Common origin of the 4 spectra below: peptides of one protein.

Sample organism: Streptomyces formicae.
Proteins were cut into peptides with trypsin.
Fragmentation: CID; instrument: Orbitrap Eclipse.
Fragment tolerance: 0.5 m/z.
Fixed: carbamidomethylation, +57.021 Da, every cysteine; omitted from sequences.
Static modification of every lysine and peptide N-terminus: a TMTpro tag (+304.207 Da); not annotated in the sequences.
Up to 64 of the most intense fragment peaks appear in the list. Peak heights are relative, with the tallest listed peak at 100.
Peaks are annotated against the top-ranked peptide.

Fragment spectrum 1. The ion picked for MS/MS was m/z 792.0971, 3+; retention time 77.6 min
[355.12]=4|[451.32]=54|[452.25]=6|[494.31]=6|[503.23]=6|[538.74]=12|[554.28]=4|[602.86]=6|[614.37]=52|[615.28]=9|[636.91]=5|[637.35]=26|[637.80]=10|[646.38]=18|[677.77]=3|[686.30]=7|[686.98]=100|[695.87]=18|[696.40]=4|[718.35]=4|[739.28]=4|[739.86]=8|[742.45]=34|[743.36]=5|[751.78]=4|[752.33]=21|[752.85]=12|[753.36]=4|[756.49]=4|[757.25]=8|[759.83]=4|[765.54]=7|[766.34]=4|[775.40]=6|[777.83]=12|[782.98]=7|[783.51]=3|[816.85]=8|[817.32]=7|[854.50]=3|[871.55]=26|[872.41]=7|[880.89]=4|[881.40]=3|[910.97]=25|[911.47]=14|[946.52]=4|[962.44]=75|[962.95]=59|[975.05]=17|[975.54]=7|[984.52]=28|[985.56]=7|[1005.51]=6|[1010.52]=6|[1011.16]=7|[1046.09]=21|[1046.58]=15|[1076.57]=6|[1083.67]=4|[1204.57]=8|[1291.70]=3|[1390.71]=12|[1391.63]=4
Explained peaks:
451.32 → y1
452.25 → y1 iso1
538.74 → b8++
602.86 → b9++
614.37 → y2
615.28 → y2 iso1
637.35 → b10-H2O++
646.38 → b10++
686.98 → b11-H2O++
695.87 → b11++
742.45 → y3
752.33 → b12++
775.40 → b5
816.85 → b13++
854.50 → y4-NH3
871.55 → y4
872.41 → y4 iso1
880.89 → b14++
962.44 → b15++
984.52 → y5
985.56 → y5 iso1
1005.51 → b7
1076.57 → b8
1083.67 → y6
1204.57 → b9
1291.70 → b10
1390.71 → b11
1391.63 → b11 iso1
Proposed peptides:
- AEAAQTEAQSVLEQYK | 0.99

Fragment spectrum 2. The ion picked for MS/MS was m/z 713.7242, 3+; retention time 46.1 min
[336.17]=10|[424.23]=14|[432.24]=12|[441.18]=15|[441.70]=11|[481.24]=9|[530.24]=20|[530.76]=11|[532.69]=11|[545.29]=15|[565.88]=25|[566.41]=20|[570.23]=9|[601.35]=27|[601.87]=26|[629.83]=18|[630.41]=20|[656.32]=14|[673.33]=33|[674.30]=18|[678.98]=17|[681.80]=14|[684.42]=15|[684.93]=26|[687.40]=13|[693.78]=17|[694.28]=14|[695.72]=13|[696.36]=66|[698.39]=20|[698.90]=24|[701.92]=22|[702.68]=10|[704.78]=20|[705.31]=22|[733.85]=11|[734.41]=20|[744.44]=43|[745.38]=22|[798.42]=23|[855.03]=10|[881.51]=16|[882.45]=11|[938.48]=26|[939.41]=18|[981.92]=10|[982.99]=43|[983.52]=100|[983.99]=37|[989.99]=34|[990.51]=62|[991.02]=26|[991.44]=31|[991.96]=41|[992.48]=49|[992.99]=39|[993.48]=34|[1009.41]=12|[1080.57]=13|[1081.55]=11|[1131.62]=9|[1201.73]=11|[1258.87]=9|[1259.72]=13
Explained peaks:
424.23 → b4++
432.24 → y4
441.18 → y8++
530.24 → b6++
545.29 → y5
565.88 → b7++
601.35 → b8++
629.83 → b9++
673.33 → y6
674.30 → y6 iso1
698.39 → b10++
733.85 → b11++
744.44 → y7
745.38 → y7 iso1
798.42 → b12++
881.51 → y8
882.45 → y8 iso1
938.48 → y9
939.41 → y9 iso1
983.52 → b16++
1009.41 → y10
1080.57 → y11
1201.73 → b8
1258.87 → b9
Proposed peptides:
- QREEIVAAGHAQLAADR | 0.99

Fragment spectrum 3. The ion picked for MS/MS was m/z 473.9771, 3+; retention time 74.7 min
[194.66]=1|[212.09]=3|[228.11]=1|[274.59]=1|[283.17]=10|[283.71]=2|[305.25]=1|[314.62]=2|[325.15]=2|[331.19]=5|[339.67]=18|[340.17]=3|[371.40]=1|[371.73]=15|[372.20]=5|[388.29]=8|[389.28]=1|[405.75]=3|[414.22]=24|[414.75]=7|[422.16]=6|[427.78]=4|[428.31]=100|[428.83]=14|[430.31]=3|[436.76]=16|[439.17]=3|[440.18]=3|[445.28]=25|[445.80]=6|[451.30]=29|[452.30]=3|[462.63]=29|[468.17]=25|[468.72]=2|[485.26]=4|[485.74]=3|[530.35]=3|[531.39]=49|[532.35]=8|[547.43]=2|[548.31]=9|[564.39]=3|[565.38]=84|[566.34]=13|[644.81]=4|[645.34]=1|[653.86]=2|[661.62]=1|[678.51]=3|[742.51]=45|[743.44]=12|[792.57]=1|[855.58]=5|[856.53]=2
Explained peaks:
283.17 → y2++
339.67 → y3++
371.73 → b4++
428.31 → b5++
436.76 → y5-NH3++ or y5-H2O++
445.28 → y5++
451.30 → y1
452.30 → y1 iso1
468.17 → precursor-H2O+++
485.26 → b6++
531.39 → b2
532.35 → b2 iso1
548.31 → y2-NH3
565.38 → y2
566.34 → y2 iso1
678.51 → y3
742.51 → b4
743.44 → b4 iso1
855.58 → b5
856.53 → b5 iso1
Proposed peptides:
- LLPNINK | 0.99

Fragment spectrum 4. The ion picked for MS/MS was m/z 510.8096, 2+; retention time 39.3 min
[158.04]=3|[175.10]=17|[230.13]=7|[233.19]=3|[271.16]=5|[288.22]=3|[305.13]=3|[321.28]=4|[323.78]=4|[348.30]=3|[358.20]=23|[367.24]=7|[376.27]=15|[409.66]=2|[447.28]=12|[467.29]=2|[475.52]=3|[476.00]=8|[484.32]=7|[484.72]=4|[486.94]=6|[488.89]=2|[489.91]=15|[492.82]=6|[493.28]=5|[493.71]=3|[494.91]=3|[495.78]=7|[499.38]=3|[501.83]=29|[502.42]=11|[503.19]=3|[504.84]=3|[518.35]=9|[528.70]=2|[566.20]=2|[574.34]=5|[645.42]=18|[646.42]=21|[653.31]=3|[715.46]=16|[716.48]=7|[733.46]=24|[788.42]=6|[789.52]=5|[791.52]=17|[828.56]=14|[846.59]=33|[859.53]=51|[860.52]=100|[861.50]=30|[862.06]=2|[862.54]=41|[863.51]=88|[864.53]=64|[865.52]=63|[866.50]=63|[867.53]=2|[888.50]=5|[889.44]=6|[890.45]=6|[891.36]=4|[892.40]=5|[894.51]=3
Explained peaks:
175.10 → y1
271.16 → y2-NH3
288.22 → y2
348.30 → a1
358.20 → y3-NH3
376.27 → b1
447.28 → b2
501.83 → precursor-H2O++
518.35 → b3
574.34 → y5
645.42 → y6
646.42 → b4
715.46 → b5-H2O
733.46 → b5
828.56 → b6-H2O
846.59 → b6
Proposed peptides:
- AAAQSLR | 0.99

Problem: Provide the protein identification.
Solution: ATP synthase subunit b (atpF, A0A291QGD3).

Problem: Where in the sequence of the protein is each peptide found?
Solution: LLPNINK (42-48), AEAAQTEAQSVLEQYK (64-79), QREEIVAAGHAQLAADR (114-130), AAAQSLR (132-138).

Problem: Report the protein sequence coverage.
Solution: In residues: 47 of 182, or 26%.